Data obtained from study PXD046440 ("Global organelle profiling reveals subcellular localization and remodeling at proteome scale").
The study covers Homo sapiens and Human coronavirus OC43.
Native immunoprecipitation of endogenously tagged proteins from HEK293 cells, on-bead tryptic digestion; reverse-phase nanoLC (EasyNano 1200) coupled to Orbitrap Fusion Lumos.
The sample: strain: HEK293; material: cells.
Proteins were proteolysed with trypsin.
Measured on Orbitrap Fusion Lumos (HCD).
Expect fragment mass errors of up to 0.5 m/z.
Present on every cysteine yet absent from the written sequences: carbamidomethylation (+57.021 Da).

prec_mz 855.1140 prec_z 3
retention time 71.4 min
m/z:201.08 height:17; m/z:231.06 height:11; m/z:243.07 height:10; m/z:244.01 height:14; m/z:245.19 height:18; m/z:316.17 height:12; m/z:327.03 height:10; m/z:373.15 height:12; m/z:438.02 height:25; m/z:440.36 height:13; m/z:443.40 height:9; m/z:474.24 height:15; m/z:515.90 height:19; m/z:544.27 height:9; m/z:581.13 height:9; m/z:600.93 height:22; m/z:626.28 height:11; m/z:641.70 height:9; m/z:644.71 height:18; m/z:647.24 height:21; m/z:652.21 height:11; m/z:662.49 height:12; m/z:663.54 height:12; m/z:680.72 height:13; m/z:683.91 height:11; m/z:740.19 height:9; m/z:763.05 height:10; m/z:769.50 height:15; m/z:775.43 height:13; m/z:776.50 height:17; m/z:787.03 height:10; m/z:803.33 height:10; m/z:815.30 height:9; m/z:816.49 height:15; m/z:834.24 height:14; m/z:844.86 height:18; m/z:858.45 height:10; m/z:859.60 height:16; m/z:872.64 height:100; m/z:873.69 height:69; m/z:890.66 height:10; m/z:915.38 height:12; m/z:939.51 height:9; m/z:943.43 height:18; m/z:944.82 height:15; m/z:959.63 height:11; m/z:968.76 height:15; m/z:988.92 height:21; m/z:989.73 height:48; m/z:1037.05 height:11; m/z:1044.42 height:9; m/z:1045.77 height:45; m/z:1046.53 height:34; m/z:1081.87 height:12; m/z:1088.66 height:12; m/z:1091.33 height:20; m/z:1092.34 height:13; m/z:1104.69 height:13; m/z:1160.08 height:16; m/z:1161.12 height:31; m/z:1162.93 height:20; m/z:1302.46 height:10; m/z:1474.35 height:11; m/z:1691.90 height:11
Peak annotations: y(6)+ = 776.50, y(8)+ +AP = 944.82, y(10)+ +AF = 1162.93, y(18)++ = 1045.77, y(21)++ +TGA = 1160.08, b(2)+ +DE = 245.19, b(5)+ +TGA = 474.24
Call: DETGAIFIDRDPAAFAPILN[Deamidated]FLR
Conf.: 50%
Alternatives: DETGAIFIDRDPAAFAPILNFLR as its M+1 isotope (10%); anything else (40%)
Either deamidation, or the instrument picked a heavier isotope.
Observed mass: 2562.320 Da